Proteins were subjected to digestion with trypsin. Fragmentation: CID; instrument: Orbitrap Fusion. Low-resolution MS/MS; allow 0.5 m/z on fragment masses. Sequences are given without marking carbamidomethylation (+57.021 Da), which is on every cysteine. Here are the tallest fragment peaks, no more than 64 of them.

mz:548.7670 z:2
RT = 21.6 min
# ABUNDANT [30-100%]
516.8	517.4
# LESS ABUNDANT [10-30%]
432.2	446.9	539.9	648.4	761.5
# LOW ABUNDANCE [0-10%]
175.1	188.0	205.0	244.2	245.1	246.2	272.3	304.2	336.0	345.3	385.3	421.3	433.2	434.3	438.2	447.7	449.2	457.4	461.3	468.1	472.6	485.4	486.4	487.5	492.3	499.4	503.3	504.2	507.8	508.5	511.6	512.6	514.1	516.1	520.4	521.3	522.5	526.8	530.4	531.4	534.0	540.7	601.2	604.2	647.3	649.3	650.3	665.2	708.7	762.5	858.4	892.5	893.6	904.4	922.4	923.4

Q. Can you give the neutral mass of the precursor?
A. It is 1095.519 Da, since (m/z − 1.00728) × 2 gives that value.

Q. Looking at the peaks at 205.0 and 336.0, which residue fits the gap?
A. Gap 131.0: methionine (M), residue mass 131.0.

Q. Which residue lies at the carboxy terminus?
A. Arginine (R)

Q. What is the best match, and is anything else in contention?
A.
#1 GM(+15.99)MLTDKER, probability 0.99

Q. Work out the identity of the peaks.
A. 175.1 (y1), 188.0 (b2-NH3), 205.0 (b2), 304.2 (y2), 336.0 (b3), 421.3 (a4), 432.2 (y3), 433.2 (y3 M+1), 446.9 (y7²⁺), 520.4 (y8²⁺), 539.9 (precursor-H2O²⁺), 647.3 (b6-H2O), 648.4 (y5), 649.3 (y5 M+1), 665.2 (b6), 761.5 (y6), 762.5 (y6 M+1), 892.5 (y7), 893.6 (y7 M+1)

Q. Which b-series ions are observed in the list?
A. b2, b3 and b6.

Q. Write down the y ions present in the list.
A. y1, y2, y3, y5, y6, y7 and y8.

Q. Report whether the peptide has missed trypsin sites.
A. After K7; 1 in total.